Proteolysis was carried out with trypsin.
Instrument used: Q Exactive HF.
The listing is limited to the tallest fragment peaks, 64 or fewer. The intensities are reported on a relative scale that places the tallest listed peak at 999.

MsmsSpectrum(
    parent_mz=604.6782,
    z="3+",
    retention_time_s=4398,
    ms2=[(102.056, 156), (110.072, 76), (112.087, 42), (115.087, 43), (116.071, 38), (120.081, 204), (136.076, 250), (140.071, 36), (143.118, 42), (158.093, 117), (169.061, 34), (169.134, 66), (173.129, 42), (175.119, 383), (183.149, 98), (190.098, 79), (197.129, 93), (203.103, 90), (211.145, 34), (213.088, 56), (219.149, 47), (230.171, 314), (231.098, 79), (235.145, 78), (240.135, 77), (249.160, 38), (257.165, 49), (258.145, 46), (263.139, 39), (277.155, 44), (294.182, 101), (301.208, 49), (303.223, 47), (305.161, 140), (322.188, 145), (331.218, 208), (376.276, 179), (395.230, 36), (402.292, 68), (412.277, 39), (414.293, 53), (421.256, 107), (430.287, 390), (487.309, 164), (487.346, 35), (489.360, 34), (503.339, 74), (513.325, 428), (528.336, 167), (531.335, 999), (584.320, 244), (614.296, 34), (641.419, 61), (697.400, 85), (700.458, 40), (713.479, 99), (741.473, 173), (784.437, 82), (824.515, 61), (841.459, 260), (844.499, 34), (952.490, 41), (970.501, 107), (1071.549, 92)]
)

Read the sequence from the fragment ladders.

For the precursor at m/z 604.6782 in charge state 3+, the neutral mass is 1811.013 Da.

y ions, from the C-terminus, starting at water plus a proton (19.018):
y1 175.119: +156.101 = R
y2 322.188: +147.069 = F
y3 421.256: +99.068 = V
y4 584.320: +163.064 = Y
y5 697.400: +113.080 = L/I
y6 784.437: +87.037 = S
y7 841.459: +57.022 = G
y8 970.501: +129.042 = E
y9 1071.549: +101.048 = T
Last y -> MH+ (whole peptide): 740.47 = an open gap

Beginning at a proton (1.007), read the b ions from the N-terminus:
b1 331.218: +330.211 = T with the terminal +229.16
b2 430.287: +99.069 = V
b3 531.335: +101.048 = T
b5 741.473: +210.138 = a gap, perhaps L/I + P

Sequence with mass gaps: (tmt)-TVT{210.138}TEGSLYVFR. Mass does not tell L from I, so L stands for either.

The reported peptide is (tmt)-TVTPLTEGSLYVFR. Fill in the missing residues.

210.138 Da is PL, whose residues add up to 210.137.
Peptide mass: 1811.003 Da (calculated).

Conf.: 99%
Peaks accounted for:
ion	m/z
imm E	102.056
imm R-NH3	112.087
imm F	120.081
imm Y	136.076
y1-NH3	158.093
y1	175.119
internal-PL-CO	183.149
internal-TE-CO	203.103
internal-PL	211.145
internal-TE-H2O	213.088
intact tag	230.171
internal-TE	231.098
internal-YV-CO	235.145
internal-GSL-H2O	240.135
internal-LY-CO	249.160
internal-GSL	258.145
internal-YV	263.139
internal-LY	277.155
a1	303.223
y2-NH3	305.161
y2	322.188
b1	331.218
a2	402.292
b2-H2O	412.277
y3	421.256
b2	430.287
a3	503.339
b3-H2O	513.325
b3	531.335
y4	584.320
y5	697.400
a5	713.479
b5	741.473
y6	784.437
b6-H2O	824.515
y7	841.459
y8-H2O	952.490
y8	970.501
y9	1071.549